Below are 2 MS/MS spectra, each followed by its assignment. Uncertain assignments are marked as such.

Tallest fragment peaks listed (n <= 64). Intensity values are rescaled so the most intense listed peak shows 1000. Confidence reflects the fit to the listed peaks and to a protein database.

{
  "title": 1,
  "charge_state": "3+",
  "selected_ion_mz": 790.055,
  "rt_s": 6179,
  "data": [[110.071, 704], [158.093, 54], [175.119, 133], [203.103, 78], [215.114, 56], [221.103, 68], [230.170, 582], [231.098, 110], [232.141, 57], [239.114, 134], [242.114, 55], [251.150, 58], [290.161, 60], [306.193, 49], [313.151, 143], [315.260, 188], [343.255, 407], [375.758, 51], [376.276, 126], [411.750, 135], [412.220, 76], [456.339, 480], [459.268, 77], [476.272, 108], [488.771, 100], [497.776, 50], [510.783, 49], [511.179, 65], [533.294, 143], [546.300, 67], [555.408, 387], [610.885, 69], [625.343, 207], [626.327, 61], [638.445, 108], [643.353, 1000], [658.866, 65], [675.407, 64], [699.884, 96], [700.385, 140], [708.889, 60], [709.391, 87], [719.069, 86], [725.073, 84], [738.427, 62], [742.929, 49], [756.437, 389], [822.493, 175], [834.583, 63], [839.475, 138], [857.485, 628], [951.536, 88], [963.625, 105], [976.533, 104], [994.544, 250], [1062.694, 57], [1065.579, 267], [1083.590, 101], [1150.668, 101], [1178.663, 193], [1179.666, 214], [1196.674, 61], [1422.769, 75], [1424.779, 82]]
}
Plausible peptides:
1. (+229.16)-IIVT(+79.97)S(+79.97)DENLHTLPSGAVGR (0.75)
2. (+229.16)-IIVTS(+79.97)DENLHT(+79.97)LPSGAVGR (0.15)
3. (+229.16)-IIVT(+79.97)SDENLHT(+79.97)LPSGAVGR (0.05)
Source protein: Rhomboid-like protease (PF3D7_0506900, Q8I433)
Taxon: Plasmodium falciparum
Peaks accounted for for the first candidate:
175.119  y1
232.141  y2
459.268  y5
546.300  y6
643.353  y7
756.437  y8
857.485  y9
994.544  y10
497.776  y10^2+
343.255  b1
456.339  b2
555.408  b3
158.093  y1-NH3
215.114  y2-NH3
625.343  y7-H2O
626.327  y7-NH3
738.427  y8-H2O
839.475  y9-H2O
976.533  y10-H2O
488.771  y10-H2O^2+
638.445  b4-H3PO4
315.260  a1
221.103  int HT-H2O
239.114  int HT
242.114  int PSG
251.150  int LH
313.151  int PSGA
412.220  int PSGAV
110.071  imm. H
230.170  whole tag

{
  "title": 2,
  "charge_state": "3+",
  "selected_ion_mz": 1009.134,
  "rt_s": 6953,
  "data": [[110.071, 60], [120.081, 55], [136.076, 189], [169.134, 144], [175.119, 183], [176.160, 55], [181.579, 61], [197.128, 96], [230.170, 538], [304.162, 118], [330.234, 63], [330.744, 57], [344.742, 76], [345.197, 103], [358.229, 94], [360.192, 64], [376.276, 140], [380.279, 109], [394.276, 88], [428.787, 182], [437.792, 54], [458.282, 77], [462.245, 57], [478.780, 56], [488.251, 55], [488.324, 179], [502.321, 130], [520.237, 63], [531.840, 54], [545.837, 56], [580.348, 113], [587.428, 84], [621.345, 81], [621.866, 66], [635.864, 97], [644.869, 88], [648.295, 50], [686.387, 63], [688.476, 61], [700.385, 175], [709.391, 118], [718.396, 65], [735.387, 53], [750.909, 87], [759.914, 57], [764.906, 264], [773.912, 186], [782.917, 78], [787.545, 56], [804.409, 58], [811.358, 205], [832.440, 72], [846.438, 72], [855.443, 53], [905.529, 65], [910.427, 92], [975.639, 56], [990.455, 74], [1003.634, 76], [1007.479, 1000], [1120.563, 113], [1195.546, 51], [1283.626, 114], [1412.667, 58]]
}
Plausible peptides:
1. (+229.16)-K(+229.16)TVS(+79.97)FSS(+79.97)EEEYIPVYQSEER (0.55)
2. (+229.16)-K(+229.16)TVS(+79.97)FSSEEEY(+79.97)IPVYQSEER (0.40)
Source protein: Ribosome quality control complex subunit 2 (PF3D7_1202600, A0A144A0J9)
Taxon: Plasmodium falciparum
Peaks accounted for for the first candidate:
175.119  y1
304.162  y2
520.237  y4
648.295  y5
811.358  y6
910.427  y7
1007.479  y8
1120.563  y9
1283.626  y10
1412.667  y11
587.428  b1
688.476  b2
344.742  b2^2+
787.545  b3
394.276  b3^2+
990.455  y8-NH3
428.787  b4-H3PO4^2+
1003.634  b5-H3PO4
502.321  b5-H3PO4^2+
545.837  b6-H3PO4^2+
169.134  int PV-CO
197.128  int PV
360.192  int PVY
488.251  int PVYQ
120.081  imm. F
136.076  imm. Y
230.170  whole tag

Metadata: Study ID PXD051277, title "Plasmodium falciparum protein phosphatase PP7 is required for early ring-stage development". Species: Plasmodium falciparum 3D7. The study examines the role of the calcium-dependent phosphatase PP7 in asexual blood-stage Plasmodium falciparum using a rapamycin-inducible DiCre gene disruption line. Schizonts from vehicle (DMSO) and rapamycin-treated PP7-HA:loxP parasites (five replicates each) were pooled into one TMT10plex set for phosphoproteomics, so each run mixes both conditions. Sample details: strain: 3D7 DiCre PP7-HA:loxP; material: schizonts (saponin-lysed parasite pellet); medium: RPMI 1640 with Albumax II in human erythrocytes; extract: SMOAC phosphopeptide enrichment, basic reversed-phase fractionation; tmt channels: vehicle (DMSO) vs rapamycin-induced PP7 disruption, 5 each; fraction: fraction 4. Digestion of the proteins employed trypsin. The instrument was Orbitrap Eclipse, and the fragmentation method was HCD.